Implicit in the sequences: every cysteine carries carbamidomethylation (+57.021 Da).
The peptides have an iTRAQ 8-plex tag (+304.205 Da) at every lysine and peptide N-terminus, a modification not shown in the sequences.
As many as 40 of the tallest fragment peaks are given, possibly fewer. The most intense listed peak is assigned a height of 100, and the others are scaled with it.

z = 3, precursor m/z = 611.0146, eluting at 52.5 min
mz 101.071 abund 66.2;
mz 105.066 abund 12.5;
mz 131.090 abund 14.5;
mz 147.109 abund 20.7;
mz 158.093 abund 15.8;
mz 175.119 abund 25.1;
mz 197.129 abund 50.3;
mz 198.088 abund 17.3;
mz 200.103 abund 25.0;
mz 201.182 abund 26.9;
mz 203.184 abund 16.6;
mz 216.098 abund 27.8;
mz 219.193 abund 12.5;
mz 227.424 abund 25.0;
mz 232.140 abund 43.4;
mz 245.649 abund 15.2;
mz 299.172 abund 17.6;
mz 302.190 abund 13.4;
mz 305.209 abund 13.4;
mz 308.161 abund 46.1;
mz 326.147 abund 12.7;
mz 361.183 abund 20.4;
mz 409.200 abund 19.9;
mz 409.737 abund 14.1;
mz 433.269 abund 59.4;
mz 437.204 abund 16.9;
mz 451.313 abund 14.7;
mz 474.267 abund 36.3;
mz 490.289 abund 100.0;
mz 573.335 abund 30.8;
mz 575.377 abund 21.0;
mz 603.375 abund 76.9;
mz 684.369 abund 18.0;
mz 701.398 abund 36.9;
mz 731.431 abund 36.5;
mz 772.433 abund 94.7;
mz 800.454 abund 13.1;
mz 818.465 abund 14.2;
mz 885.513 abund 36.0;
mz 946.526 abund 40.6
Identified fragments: 175.119 y1+, 232.140 y2+, 361.183 y3+, 474.267 y4+, 573.335 y5+, 701.398 y6+, 772.433 y7+, 885.513 y8+, 433.269 b1+, 490.289 b2+, 603.375 b3+, 731.431 b4+, 818.465 b5+, 946.526 b6+, 158.093 y1-NH3+, 684.369 y6-NH3+, 800.454 b5-H2O+, 575.377 a3+, 198.088 internal-QS-H2O, 200.103 internal-AQ, 216.098 internal-QS, 299.172 internal-GLQ, 101.071 immonium Q
Best candidate: QGLQSQIAQVLEGR, confident
Mods: only the fixed ones
Calculated mass: 1830.0266 Da
Error: -2.5 ppm
Cleavages seen: 13 of 13
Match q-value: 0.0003
Neutral mass: 1830.022 Da
Order taken from the database: none

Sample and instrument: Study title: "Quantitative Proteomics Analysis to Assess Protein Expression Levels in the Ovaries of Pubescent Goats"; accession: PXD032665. This one is from Capra hircus. Conditions of this sample: strain: Anhui white goat; material: ovary; itraq mix: prepubertal and pubertal ovaries. Peptides were produced with trypsin as the protease. The instrument in this experiment was Q Exactive HF.